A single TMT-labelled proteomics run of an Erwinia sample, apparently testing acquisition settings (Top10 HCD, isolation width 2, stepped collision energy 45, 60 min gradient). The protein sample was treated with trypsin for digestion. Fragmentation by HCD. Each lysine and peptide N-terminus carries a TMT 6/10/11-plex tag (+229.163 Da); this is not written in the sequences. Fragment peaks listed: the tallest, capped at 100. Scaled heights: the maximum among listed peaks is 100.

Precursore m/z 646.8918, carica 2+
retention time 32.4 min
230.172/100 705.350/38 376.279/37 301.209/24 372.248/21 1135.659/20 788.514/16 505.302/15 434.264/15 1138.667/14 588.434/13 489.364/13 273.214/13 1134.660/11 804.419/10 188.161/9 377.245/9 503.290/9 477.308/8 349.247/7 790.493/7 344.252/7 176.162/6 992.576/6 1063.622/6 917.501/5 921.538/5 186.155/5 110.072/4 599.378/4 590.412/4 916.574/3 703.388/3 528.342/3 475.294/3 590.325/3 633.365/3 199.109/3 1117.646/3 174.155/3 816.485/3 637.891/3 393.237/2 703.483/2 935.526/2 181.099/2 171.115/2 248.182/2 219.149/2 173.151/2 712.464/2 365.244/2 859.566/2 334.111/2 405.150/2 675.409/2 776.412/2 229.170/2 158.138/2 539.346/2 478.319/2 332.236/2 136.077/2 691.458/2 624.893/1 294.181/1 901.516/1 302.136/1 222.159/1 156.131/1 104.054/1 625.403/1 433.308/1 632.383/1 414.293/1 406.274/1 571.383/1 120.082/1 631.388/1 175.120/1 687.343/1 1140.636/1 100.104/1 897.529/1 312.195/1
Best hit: AAMSDVLK
Reliability: 99%
Not ruled out: -
PTMs: only the fixed ones
Formula: C51[13C]8H103N11[15N]2O16S
Monoisotopic mass: 1291.7576 Da
Intensity explained: 58%
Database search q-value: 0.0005
Observed mass: 1291.769 Da
Order taken from the database: none
What each peak is: 104.054: imm(M); 230.172: tag ion; 273.214: a1; 301.209: b1; 302.136: internal SDV; 334.111: internal MSD; 344.252: a2; 372.248: b2; 376.279: y1; 405.150: internal AMSD; 475.294: a3; 489.364: y2; 503.290: b3; 588.434: y3; 590.325: b4; 637.891: precursor-H2O^2+; 687.343: b5-H2O; 705.350: b5; 790.493: y5; 804.419: b6; 917.501: b7; 921.538: y6; 992.576: y7